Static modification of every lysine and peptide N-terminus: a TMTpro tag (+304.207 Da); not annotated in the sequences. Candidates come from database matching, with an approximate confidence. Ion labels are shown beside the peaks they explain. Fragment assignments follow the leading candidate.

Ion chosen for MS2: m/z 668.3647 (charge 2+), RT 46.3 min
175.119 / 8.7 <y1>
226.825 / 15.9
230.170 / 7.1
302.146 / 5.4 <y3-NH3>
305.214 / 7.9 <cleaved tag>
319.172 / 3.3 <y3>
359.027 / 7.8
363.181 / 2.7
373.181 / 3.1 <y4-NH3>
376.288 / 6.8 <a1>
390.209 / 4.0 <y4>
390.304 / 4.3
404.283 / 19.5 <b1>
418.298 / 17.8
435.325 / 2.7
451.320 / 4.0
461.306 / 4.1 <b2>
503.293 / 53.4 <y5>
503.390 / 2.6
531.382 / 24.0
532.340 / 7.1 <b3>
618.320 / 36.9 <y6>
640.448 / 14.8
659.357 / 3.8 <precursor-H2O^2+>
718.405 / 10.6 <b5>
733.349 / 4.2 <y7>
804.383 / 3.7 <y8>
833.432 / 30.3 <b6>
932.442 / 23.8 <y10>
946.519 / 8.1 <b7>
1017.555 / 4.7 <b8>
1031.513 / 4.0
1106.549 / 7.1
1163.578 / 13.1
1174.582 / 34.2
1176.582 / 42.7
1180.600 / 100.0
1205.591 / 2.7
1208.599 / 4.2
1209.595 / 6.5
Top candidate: VGAADDLASGR, 0.99
Precursor mass error: +2.5 ppm | Bond coverage: 9 of 10 | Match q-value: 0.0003 | Observed mass: 1334.715 Da | Order taken from the database: S9-G10

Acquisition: Proteins were digested with trypsin. Spectra from Orbitrap Fusion Lumos.